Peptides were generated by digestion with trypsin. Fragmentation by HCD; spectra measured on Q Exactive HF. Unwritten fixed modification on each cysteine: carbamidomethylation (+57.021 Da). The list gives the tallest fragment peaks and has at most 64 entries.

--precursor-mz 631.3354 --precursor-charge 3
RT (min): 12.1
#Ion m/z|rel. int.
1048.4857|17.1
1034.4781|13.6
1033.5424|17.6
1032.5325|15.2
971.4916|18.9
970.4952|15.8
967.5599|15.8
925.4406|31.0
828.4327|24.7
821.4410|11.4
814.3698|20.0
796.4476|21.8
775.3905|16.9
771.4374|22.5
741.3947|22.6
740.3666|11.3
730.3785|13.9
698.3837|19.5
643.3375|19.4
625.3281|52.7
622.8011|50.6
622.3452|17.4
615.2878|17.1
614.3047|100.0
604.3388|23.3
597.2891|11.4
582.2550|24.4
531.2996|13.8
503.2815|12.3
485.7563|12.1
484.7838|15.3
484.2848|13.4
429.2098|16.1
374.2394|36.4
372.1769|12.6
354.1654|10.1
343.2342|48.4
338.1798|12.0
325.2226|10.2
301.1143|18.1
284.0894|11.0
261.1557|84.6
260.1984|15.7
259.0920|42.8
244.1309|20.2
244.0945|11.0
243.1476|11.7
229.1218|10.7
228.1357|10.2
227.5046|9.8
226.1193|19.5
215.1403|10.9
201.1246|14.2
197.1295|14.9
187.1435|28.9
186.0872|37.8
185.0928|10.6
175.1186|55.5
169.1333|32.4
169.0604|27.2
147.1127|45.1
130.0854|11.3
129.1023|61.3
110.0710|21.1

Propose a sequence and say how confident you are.
GQDPVKGQDPVKGQDPVK
P(correct): 99%

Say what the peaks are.
129.10 -> y1-H2O, 130.09 -> y1-NH3, 147.11 -> y1, 169.06 -> b2-NH3, 186.09 -> b2, 284.09 -> b3-NH3, 301.11 -> b3, 325.22 -> y3-H2O, 343.23 -> y3, 429.21 -> int(KGQD), 484.28 -> y9++, 484.78 -> y9++ iso1, 531.30 -> y15+++, 625.33 -> b6, 643.34 -> y6, 698.38 -> y13++, 771.44 -> y7, 775.39 -> b15++, 796.45 -> y15++, 925.44 -> b9, 967.56 -> y9